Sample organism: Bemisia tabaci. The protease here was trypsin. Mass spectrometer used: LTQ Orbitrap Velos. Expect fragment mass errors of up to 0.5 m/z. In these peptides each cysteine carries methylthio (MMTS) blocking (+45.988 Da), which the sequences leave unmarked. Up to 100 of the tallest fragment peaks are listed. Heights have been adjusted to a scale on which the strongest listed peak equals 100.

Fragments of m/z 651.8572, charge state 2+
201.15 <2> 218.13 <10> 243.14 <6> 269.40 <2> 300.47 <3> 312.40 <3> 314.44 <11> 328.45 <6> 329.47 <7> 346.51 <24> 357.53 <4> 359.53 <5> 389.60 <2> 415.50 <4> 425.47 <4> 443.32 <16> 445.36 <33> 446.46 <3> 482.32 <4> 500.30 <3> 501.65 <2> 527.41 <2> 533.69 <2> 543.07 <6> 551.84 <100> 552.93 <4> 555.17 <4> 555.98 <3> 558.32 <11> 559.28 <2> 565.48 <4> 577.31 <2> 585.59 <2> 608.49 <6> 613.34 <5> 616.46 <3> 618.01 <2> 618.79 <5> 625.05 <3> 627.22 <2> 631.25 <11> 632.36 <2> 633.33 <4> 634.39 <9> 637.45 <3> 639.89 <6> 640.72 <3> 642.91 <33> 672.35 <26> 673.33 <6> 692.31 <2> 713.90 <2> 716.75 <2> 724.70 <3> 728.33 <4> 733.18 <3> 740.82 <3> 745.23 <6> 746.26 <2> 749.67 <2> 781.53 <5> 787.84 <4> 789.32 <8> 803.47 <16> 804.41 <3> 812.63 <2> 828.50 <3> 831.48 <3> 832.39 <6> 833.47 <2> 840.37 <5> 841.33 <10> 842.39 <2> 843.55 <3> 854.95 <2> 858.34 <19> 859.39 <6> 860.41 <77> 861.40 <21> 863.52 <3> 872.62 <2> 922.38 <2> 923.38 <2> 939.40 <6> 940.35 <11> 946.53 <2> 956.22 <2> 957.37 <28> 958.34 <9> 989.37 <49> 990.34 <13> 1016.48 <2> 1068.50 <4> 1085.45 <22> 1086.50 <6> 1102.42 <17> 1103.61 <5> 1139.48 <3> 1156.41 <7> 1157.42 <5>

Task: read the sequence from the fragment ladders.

The neutral mass is 1301.700 Da for the 2+ precursor at m/z 651.8572.

y series, reading in from the C-terminus, initial value water plus a proton (19.018):
y2 218.13: +199.11 = perhaps A + K/Q (order unknown)
y4 445.36: +227.23 = perhaps A + R, or K/Q + V, or L/I + N (order unknown)
y5 558.32: +112.96 = L/I
y6 672.35: +114.03 = N
y7 803.47: +131.12 = M
y8 860.41: +56.94 = G
y9 989.37: +128.96 = E
y10 1102.42: +113.05 = L/I
End of the y ladder to MH+: 200.29 = perhaps A + E, or L/I + S, or T + V (order unknown)

With a proton (1.007) as the starting point, the b ladder from the N-terminus reads:
b? 314.44: +313.43 = unidentified residues
b? 443.32: +128.88 = E
b? 500.30: +56.98 = G
b? 631.25: +130.95 = M
b? 745.23: +113.98 = N
b? 858.34: +113.11 = L/I
b? 957.37: +99.03 = V
b? 1085.45: +128.08 = K/Q
b? 1156.41: +70.96 = A
MH+ minus water minus the last b ion: 128.29 = K/Q

These steps get as far as [200.29 Da]LEGMNLV(K/Q)A(K/Q), leaving the gaps open. Leu and Ile weigh the same, so both are written L.

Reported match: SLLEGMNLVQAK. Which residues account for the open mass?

SL weighs 200.116, for the gap of 200.29.
Total: 1301.701 Da calculated, 1301.700 Da from the precursor.

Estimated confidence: almost certain
Fragment annotation: y2+ = 218.13; b3+ = 314.44; b4+ = 443.32; y4+ = 445.36; y4+ M+1 = 446.46; b5-H2O+ = 482.32; b5+ = 500.30; y10++ = 551.84; y5+ = 558.32; y5+ M+1 = 559.28; b6-H2O+ = 613.34; b6+ = 631.25; b6+ M+1 = 632.36; p-H2O++ = 642.91; y6+ = 672.35; y6+ M+1 = 673.33; b7-NH3+ = 728.33; b7+ = 745.23; b7+ M+1 = 746.26; y7+ = 803.47; y7+ M+1 = 804.41; b8-H2O+ = 840.37; b8-NH3+ = 841.33; b8+ = 858.34; b8+ M+1 = 859.39; y8+ = 860.41; y8+ M+1 = 861.40; b9-H2O+ = 939.40; b9-NH3+ = 940.35; b9+ = 957.37; b9+ M+1 = 958.34; y9+ = 989.37; y9+ M+1 = 990.34; b10-NH3+ = 1068.50; b10+ = 1085.45; b10+ M+1 = 1086.50; y10+ = 1102.42; y10+ M+1 = 1103.61; b11-NH3+ = 1139.48; b11+ = 1156.41; b11+ M+1 = 1157.42